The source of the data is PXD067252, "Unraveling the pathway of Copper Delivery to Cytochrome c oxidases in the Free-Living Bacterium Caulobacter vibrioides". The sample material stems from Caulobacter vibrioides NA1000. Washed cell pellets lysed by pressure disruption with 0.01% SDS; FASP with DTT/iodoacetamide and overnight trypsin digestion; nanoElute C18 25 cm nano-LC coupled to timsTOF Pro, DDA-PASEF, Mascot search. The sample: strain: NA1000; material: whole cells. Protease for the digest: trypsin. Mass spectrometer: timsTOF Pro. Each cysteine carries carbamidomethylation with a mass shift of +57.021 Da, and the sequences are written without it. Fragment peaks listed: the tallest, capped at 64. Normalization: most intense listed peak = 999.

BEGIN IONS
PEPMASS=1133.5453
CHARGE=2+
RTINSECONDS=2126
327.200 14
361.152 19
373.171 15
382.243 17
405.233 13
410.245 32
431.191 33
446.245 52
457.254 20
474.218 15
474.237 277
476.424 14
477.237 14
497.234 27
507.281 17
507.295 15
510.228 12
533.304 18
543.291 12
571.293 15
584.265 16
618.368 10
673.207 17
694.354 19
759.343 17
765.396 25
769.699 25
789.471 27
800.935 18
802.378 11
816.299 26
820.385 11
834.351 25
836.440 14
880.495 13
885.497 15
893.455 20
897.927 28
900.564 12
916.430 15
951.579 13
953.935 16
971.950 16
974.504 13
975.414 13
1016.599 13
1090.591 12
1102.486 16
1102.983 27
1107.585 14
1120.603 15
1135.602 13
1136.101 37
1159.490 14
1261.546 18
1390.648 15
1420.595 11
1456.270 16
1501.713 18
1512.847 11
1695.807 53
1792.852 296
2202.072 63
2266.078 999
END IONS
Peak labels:
m/z 916.430: y(8)
m/z 1102.486: y(10)
m/z 1159.490: y(11)
m/z 1501.713: y(15)
m/z 1695.807: y(17)
m/z 1792.852: y(18)
m/z 327.200: b(4)
m/z 474.237: b(5)
m/z 571.293: b(6)
m/z 765.396: b(8)
m/z 836.440: b(9)
m/z 893.455: b(10)
m/z 1107.585: b(12)
m/z 507.295: b(6)-CH4SO
m/z 446.245: a(5)
m/z 2266.078: precursor
Peptide matches:
1. AALAM[Oxidation]PPPAGLTGEGAYYDAASR 0.90
Share of listed intensity explained: 67%; Backbone bonds with an ion: 9 of 22; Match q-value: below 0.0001; Protein: Cyclase homology domain protein (CCNA_01481, A0A0H3C870); Species: Caulobacter vibrioides; Neutral mass: 2265.076 Da